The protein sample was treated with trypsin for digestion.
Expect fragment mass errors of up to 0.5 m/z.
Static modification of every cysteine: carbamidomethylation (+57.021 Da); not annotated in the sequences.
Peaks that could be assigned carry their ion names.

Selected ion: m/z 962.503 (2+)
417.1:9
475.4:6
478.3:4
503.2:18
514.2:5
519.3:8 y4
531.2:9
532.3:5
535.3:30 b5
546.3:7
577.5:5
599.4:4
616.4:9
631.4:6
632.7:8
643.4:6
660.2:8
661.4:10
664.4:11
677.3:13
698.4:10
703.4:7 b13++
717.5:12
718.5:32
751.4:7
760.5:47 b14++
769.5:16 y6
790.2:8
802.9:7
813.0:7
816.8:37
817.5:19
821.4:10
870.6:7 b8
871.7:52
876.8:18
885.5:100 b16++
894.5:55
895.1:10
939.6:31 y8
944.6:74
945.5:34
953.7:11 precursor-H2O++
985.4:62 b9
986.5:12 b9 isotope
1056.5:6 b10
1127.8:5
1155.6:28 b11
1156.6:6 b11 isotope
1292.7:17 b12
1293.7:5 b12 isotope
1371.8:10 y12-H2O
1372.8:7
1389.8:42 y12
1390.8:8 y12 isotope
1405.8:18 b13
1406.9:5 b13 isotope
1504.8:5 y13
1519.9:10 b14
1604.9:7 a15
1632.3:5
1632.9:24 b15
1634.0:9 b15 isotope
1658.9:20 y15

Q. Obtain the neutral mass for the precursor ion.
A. The m/z less the proton mass (1.00728), all multiplied by 2, is 1922.991 Da.

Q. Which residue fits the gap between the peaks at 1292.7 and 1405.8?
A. The peaks are 113.1 apart, matching leucine or isoleucine (L/I) with residue mass 113.1.

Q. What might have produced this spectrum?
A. VR(+10.01)PGDMGFDAVHLNLHK(+8.01), 99%

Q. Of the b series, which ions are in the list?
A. b5, b8, b9, b10, b11, b12, b13, b14, b15 and b16.

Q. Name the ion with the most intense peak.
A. m/z 885.5 is assigned as b16++, that is, the first 16 residues (VRPGDMGFDAVHLNLH), charge 2+.